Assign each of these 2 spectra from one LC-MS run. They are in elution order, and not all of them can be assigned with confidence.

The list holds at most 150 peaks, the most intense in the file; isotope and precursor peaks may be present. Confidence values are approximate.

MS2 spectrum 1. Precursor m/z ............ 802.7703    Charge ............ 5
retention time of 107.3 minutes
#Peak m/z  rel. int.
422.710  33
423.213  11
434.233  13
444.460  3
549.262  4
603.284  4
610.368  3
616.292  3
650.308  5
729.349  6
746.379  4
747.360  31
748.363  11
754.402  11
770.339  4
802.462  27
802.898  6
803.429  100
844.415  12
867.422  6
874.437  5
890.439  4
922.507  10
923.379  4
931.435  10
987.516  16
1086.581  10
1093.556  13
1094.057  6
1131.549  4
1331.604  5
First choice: EETGHLMQAEDTSHHAAPM(ox)SVPEPHAATVSPPTDGTTR via the M+1 peak (0.30); else EETGHLM(ox)QAEDTSHHAAPMSVPEPHAATVSPPTDGTTR via the M+1 peak (0.15); else EETGHLMQAEDTSHHAAP(ox)MSVPEPHAATVSPPTDGTTR via the M+1 peak (0.05); else anything else (0.50)
Too few site-determining ions to place the modification firmly.
Fragment annotation for the first candidate: y8^2 = 422.710; y7 = 747.360; y4 = 434.233; y8 = 844.415; y7+i = 748.363; y8^2+i = 423.213; y9 = 931.435; y17^2 = 867.422; y7-18 = 729.349; y6 = 650.308; y11 = 1131.549; internal PEPHAA = 603.284; y5 = 549.262

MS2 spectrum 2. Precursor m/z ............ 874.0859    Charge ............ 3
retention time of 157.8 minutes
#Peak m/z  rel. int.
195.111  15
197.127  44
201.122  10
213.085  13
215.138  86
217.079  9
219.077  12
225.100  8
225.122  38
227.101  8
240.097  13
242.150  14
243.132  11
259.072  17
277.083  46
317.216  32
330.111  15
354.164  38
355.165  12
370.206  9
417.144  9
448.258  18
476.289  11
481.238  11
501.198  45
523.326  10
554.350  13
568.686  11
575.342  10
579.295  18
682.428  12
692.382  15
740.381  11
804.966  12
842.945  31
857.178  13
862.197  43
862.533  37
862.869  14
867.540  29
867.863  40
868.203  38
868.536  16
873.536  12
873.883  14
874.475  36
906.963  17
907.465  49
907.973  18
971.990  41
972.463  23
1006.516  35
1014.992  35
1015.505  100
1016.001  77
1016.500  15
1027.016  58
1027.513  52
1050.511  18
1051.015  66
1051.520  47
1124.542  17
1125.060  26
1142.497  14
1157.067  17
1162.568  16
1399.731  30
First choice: EIEM(ox)ASEEERPPAQ(deam)ALEIMMGLK via the M+1 peak (0.90)
Fragment annotation: y18^2 = 1015.505; a2 = 215.138; y18^2+i = 1016.001; y19^2 = 1051.015; y16^2 = 907.465; y19^2+i = 1051.520; internal EM(ox) = 277.083; b4-18 = 501.198; y17^2 = 971.990; b3-18 = 354.164; b2-18 = 225.122; y3 = 317.216; y15^2 = 842.945; y13 = 1399.731; y16^2+i = 907.973; y4 = 448.258; y5 = 579.295; y20^2 = 1124.542; internal EM(ox)-18 = 259.072; y18^2+2i = 1016.500; y6 = 692.382; internal PP = 195.111; internal M(ox)A = 219.077; b3-18+i = 355.165; b2 = 243.132; internal SE = 217.079

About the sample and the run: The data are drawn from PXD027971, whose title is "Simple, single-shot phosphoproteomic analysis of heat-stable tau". The study covers Macaca mulatta and Rattus norvegicus. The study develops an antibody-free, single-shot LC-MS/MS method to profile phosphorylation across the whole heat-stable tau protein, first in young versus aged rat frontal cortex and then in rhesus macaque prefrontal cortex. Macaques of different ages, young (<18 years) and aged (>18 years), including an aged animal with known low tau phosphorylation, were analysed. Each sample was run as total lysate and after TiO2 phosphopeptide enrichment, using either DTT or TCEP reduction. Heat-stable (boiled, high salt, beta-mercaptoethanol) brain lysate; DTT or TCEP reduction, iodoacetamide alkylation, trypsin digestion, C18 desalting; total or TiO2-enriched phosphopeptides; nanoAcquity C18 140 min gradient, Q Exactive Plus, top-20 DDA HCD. Peptides were produced with trypsin as the protease.